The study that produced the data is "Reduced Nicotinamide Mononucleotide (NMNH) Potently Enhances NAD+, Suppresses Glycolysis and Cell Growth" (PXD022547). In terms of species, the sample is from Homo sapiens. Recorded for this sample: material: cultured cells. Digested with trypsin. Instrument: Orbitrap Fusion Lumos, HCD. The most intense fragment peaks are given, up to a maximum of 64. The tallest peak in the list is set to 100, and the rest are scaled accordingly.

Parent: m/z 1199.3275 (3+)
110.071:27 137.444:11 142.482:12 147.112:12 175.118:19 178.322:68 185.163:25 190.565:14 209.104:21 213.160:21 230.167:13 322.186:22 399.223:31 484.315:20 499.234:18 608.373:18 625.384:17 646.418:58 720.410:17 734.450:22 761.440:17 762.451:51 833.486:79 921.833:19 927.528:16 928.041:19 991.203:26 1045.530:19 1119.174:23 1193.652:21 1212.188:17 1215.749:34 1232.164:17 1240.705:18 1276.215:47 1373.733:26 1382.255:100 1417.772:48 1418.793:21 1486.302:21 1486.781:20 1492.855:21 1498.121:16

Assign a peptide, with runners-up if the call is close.
LVEGILHAPDAGWGNLVYVVNYPK(+229.16)DNK(+229.16)R, probability 99%

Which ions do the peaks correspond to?
y20²⁺ = 1382.255, b8 = 833.486, y3 = 646.418, b7 = 762.451, y21²⁺ = 1417.772, y18²⁺ = 1276.215, y6 = 1215.749, b4 = 399.223, immonium H = 110.071, y20-NH3²⁺ = 1373.733, a2 = 185.163, a7 = 734.450, int LHA = 322.186, int HA = 209.104, y22²⁺ = 1486.302, y8 = 1492.855, b2 = 213.160, precursor-NH3³⁺ = 1193.652, y1 = 175.118, y6²⁺ = 608.373, y17²⁺ = 1240.705, y17-NH3²⁺ = 1232.164, y4 = 761.440, b6 = 625.384, y16²⁺ = 1212.188, y11²⁺ = 927.528